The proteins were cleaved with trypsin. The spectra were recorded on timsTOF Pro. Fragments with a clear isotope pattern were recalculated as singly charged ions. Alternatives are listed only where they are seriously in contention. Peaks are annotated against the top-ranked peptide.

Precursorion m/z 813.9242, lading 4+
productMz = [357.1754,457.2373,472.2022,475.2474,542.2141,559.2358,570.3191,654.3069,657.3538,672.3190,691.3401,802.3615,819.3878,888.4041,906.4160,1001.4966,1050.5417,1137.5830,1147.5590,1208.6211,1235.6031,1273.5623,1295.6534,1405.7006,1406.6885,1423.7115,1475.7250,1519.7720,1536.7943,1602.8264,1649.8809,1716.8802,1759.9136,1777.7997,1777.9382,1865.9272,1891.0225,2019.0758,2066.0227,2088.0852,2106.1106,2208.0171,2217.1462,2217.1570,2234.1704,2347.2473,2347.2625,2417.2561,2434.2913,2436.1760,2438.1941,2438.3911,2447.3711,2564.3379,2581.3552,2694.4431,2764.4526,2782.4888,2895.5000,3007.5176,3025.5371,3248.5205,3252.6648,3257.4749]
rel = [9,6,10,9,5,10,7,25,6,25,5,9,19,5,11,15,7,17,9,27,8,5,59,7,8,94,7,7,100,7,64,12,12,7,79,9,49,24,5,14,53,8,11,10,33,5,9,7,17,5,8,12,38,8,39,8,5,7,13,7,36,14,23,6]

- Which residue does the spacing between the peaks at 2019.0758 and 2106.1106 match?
  For a gap of 87.0348, the match is serine (S), with residue mass 87.0320.

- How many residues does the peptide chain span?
  Peptide length = 30 residues.

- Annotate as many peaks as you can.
  1137.58 = y11; 1208.62 = y12; 1295.65 = y13; 1423.71 = y14; 1536.79 = y15; 1649.88 = y16; 1777.94 = y17; 1891.02 = y18; 2019.08 = y19; 2106.11 = y20; 2234.17 = y21; 2347.26 = y22; 2434.29 = y23; 2581.36 = y24; 2694.44 = y25; 3025.54 = y28; 357.18 = b3; 472.20 = b4; 559.24 = b5; 672.32 = b6; 819.39 = b7; 906.42 = b8; 1147.56 = b10; 1475.73 = b13; 1716.88 = b15; 1405.70 = y14-18; 1406.69 = y14-17; 1519.77 = y15-17; 1759.91 = y17-18; 2088.09 = y20-18; 2217.15 = y21-17; 2417.26 = y23-17; 2564.34 = y24-17; 2764.45 = y26-17; 3007.52 = y28-18; 654.31 = b6-18; 802.36 = b7-17; 888.40 = b8-18; 1001.50 = b9-18; 3252.66 = p; 457.24 = int. LQSQ

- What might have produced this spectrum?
  NLEDSLFSLQSQLQLLQSASTGAQHRPAGR
Match confidence: 99%

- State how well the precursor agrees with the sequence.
  Referenced to the computed m/z of 813.9235, the error is +0.9 ppm.

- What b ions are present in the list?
  b3, b4, b5, b6, b7, b8, b10, b13 and b15.

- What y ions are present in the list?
  y11, y12, y13, y14, y15, y16, y17, y18, y19, y20, y21, y22, y23, y24, y25 and y28.